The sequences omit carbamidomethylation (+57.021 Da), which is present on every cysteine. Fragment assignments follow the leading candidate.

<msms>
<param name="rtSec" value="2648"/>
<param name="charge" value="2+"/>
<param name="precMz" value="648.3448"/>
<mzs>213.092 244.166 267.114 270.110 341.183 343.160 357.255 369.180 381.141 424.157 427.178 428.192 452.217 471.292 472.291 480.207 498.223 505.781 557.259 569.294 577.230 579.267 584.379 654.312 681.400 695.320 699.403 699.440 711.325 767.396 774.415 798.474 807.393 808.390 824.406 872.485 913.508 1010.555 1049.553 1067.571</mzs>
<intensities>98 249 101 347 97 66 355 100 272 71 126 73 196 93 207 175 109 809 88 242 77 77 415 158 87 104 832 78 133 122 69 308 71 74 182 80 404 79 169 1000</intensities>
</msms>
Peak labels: no ion series assigned
Peptide candidates: no confident match

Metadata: Proteins were cut into peptides with trypsin. For these measurements the instrument was timsTOF Pro.